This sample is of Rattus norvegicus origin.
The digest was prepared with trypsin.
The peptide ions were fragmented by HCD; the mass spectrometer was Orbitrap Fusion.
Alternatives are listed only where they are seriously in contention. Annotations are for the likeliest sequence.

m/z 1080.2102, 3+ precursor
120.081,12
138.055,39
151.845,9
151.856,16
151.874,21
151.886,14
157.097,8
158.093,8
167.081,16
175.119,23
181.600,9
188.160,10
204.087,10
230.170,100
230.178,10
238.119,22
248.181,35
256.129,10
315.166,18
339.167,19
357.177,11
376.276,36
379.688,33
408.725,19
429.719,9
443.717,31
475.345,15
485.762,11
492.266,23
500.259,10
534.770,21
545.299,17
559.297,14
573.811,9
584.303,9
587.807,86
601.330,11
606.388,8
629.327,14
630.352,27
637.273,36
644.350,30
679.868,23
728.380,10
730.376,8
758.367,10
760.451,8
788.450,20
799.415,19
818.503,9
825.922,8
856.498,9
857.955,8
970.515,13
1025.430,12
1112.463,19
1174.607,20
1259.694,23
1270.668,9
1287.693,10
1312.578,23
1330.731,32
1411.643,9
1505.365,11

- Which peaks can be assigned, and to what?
  * 175.119 = y1
* 637.273 = y5
* 1025.430 = y9
* 1112.463 = y10
* 1312.578 = y12
* 1411.643 = y13
* 644.350 = b3
* 408.725 = b5(2+)
* 970.515 = b7
* 485.762 = b7(2+)
* 559.297 = b8(2+)
* 1174.607 = b9
* 587.807 = b9(2+)
* 1287.693 = b10
* 679.868 = b11(2+)
* 857.955 = b15(2+)
* 158.093 = y1-NH3
* 799.415 = b5-NH3
* 1270.668 = b10-NH3
* 1259.694 = a10
* 238.119 = APS-H2O internal
* 256.129 = APS internal
* 357.177 = PSAT internal
* 120.081 = F immonium
* 230.170 = whole tag

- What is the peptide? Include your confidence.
  1) (+229.16)-REETAPGFGLAPSATLVSLSSVSDC(+57.02)NSTR: confident

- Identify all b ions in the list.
  b3, b5, b7, b8, b9, b10, b11 and b15.

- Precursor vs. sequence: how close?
  Against the calculated m/z of 1080.2119, the error is -1.6 ppm.